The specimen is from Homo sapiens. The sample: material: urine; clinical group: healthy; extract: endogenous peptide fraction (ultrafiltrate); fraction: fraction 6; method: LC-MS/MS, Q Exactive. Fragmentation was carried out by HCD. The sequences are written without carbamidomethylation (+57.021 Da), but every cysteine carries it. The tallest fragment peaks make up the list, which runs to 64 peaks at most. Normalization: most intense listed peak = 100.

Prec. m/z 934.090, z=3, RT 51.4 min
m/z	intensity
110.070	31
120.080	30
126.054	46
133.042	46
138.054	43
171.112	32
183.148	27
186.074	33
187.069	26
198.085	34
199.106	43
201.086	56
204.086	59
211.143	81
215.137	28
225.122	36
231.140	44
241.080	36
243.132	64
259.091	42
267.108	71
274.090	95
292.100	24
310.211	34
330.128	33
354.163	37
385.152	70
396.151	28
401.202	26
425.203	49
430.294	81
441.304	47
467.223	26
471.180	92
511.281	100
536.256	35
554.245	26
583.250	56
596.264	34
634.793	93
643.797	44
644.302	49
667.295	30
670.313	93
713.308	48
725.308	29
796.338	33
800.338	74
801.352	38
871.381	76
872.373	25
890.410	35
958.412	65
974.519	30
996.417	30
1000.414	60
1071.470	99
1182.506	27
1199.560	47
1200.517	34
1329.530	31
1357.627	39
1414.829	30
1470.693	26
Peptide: QLEAEKMELQSALEEAEASLEHEEG
Assignment confidence: probable
Also possible: n/a
Molecular formula: C116H186N30O48S
Theoretical neutral mass: 2799.2756 Da
Bond coverage: 8 of 24
Protein match: Myosin-7 (MYH7, P12883)
Residues: 1532-1556
Neutral mass: 2799.248 Da
Residues the ladder does not order: Q1-L13, L20-E21, H22-G25
Annotated peaks:
  110.07 H immonium
  187.07 y2-H2O
  225.12 b2-NH3
  330.13 int EAE
  354.16 b3-NH3
  396.15 int EHE
  401.20 int SALE
  425.20 b4-NH3
  467.22 int SLEH
  471.18 y4
  554.25 b5-NH3
  713.31 y6
  800.34 y7
  871.38 y8
  1000.41 y9
  1071.47 y10
  1182.51 y11-H2O
  1200.52 y11
  1329.53 y12